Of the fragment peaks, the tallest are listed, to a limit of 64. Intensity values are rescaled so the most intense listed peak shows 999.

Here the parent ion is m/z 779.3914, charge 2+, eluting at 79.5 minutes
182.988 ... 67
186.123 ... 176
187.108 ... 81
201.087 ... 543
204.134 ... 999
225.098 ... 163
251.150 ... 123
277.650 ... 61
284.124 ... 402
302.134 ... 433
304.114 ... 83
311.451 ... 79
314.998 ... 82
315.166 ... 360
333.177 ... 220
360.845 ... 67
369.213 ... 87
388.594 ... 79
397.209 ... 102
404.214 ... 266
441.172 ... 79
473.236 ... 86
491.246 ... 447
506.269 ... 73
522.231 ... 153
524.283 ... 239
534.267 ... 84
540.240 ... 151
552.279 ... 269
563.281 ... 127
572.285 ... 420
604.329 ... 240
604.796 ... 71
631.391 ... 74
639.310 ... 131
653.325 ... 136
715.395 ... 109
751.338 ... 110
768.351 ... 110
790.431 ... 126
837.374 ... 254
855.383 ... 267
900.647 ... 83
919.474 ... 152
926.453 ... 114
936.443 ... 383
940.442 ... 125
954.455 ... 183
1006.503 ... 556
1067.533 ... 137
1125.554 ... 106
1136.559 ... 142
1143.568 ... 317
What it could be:
#1 AETLHSESVISAEGK	very high
Mods: none; Theoretical neutral mass: 1556.7682 Da; Precursor mass error: +0.0 ppm; Share of listed intensity explained: 85%; Backbone bonds with an ion: 12 of 14; Specificity: one end was not made by the enzyme
Interpreted peaks:
182.988 ... 67 none
186.123 ... 176 y2-H2O
187.108 ... 81 y2-NH3
201.087 ... 543 b2
204.134 ... 999 y2
225.098 ... 163 internal HS
251.150 ... 123 internal LH
277.650 ... 61 none
284.124 ... 402 b3-H2O
302.134 ... 433 b3
304.114 ... 83 internal SES
311.451 ... 79 none
314.998 ... 82 none
315.166 ... 360 y3-H2O
333.177 ... 220 y3
360.845 ... 67 none
369.213 ... 87 none
388.594 ... 79 none
397.209 ... 102 b4-H2O
404.214 ... 266 y4
441.172 ... 79 internal HSES
473.236 ... 86 y5-H2O
491.246 ... 447 y5
506.269 ... 73 none
522.231 ... 153 none
524.283 ... 239 a5
534.267 ... 84 b10 2+
540.240 ... 151 none
552.279 ... 269 b5
563.281 ... 127 y11-H2O 2+
572.285 ... 420 y11 2+
604.329 ... 240 y6
604.796 ... 71 none
631.391 ... 74 none
639.310 ... 131 b6
653.325 ... 136 none
715.395 ... 109 none
751.338 ... 110 none
768.351 ... 110 b7
790.431 ... 126 y8
837.374 ... 254 b8-H2O
855.383 ... 267 b8
900.647 ... 83 none
919.474 ... 152 y9
926.453 ... 114 a9
936.443 ... 383 b9-H2O
940.442 ... 125 none
954.455 ... 183 b9
1006.503 ... 556 y10
1067.533 ... 137 b10
1125.554 ... 106 y11-H2O
1136.559 ... 142 b11-H2O
1143.568 ... 317 y11

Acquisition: Biological source: Chlorobaculum tepidum TLS. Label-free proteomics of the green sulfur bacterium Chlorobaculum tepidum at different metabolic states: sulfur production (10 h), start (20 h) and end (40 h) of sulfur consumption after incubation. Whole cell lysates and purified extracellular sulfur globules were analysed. Sample conditions: material: whole cell lysate; time: 20 hours post incubation. Enzymatic digestion was performed using trypsin. How were the ions fragmented? By HCD.